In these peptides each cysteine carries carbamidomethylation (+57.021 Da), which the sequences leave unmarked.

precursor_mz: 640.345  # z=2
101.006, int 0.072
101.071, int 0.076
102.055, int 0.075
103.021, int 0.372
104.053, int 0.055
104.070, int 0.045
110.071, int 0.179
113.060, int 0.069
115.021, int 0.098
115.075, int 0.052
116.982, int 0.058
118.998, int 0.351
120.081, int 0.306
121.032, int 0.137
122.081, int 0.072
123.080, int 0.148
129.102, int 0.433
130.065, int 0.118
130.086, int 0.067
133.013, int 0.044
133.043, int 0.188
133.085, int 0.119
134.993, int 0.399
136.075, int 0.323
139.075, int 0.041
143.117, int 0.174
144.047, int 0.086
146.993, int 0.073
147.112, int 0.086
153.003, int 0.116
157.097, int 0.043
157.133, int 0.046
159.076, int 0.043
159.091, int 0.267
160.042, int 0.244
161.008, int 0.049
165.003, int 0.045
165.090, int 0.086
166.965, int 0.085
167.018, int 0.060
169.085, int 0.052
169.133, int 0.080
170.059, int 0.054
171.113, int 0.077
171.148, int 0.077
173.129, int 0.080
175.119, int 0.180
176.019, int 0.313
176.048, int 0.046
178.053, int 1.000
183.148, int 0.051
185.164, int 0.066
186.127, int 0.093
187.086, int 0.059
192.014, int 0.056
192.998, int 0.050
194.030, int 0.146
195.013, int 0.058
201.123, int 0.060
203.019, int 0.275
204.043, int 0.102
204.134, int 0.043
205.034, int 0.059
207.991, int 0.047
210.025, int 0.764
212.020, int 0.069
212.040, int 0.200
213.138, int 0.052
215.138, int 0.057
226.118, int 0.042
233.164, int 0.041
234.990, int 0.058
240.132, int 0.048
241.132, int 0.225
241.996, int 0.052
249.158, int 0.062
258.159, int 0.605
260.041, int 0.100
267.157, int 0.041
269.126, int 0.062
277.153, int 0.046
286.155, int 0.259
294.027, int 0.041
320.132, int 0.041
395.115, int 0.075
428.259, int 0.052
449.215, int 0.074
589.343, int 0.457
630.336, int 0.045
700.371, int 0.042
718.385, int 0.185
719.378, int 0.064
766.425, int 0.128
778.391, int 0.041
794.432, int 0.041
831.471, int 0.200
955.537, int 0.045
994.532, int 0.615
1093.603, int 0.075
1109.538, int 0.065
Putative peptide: WVYLEPIFGR
Match confidence: confident
PTMs: none | Formula: C64H90N14O14 | Monoisotopic mass: 1278.6761 Da | Backbone bonds with an ion: 6 of 9 | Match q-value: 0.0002 | From protein: Cytoplasmic dynein 2 heavy chain 1 (Dync2h1, Q45VK7) | Position in protein: 1349-1358 | Organism: Mus musculus | Residues the ladder does not order: P6-G9
Marked peaks:
* 102.055 = immonium E
* 120.081 = immonium F
* 136.075 = immonium Y
* 159.091 = immonium W
* 175.119 = y1+
* 258.159 = a2+
* 286.155 = b2+
* 449.215 = b3+
* 589.343 = y5+
* 700.371 = y6-H2O+
* 718.385 = y6+
* 831.471 = y7+
* 994.532 = y8+
* 1093.603 = y9+

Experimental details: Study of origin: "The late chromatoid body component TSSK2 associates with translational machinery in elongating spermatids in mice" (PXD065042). Biological source: Mus musculus. Experimental condition: strain: C57BL/6; material: testis lysate; treatment: anti-TSSK2 immunoprecipitation; extract: co-immunoprecipitation on Protein G beads. Peptides were produced with trypsin as the protease. MS instrument: Q Exactive HF | fragmentation: HCD.